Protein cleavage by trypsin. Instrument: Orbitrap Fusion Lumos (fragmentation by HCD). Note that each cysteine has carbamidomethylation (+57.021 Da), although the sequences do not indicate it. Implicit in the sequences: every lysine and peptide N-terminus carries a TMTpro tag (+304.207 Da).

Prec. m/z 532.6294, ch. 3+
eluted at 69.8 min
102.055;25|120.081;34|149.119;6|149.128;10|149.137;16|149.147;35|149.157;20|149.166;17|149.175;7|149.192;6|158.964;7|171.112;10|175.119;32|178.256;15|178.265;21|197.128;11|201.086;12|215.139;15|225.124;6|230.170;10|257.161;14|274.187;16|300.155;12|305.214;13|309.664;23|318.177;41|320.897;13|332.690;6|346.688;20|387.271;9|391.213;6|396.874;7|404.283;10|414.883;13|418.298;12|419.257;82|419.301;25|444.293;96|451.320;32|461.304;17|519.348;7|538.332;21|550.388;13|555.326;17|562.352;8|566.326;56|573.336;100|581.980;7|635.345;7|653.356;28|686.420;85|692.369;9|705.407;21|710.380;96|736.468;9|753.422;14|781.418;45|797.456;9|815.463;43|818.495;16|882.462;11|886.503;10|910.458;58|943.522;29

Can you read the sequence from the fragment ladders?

The 3+ precursor ion, m/z 532.6294, has neutral mass 1594.866 Da.

y fragments, read from the C-terminus, starting with one water and one proton (19.018):
y1 175.119: +156.101 = R
y2 274.187: +99.068 = V
y3 387.271: +113.084 = L/I
y4 444.293: +57.022 = G
y5 573.336: +129.043 = E
y6 686.420: +113.084 = L/I
y7 815.463: +129.043 = E
y8 886.503: +71.040 = A
y9 943.522: +57.019 = G
Remaining mass between the last y ion and MH+: 652.35 = unidentified residues

b series, reading in from the N-terminus, initial value a proton (1.007):
b1 419.257: +418.250 = N with the terminal +304.21
b2 566.326: +147.069 = F
b3 653.356: +87.030 = S
b4 710.380: +57.024 = G
b5 781.418: +71.038 = A
b6 910.458: +129.040 = E

matched_peptide = NFSGAELEGLVR; calculated_mass = 1594.864 Da. Telling L from I takes more than these masses.

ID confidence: confident, 99%
Fragment matches: {"y1+": 175.12, "y2+": 274.19, "y3+": 387.27, "y4+": 444.29, "y5+": 573.34, "y6+": 686.42, "y7+": 815.46, "y8+": 886.50, "y9+": 943.52, "b1+": 419.26, "b2+": 566.33, "b3+": 653.36, "b4+": 710.38, "b5+": 781.42, "b6+": 910.46, "y2-NH3+": 257.16, "y5-H2O+": 555.33, "y7-H2O+": 797.46, "b3-H2O+": 635.35, "b4-H2O+": 692.37, "a2+": 538.33, "a5+": 753.42, "a6+": 882.46, "int GL": 171.11, "int AE": 201.09, "int LEG": 300.16, "immonium E": 102.06, "immonium F": 120.08, "cleaved tag": 305.21}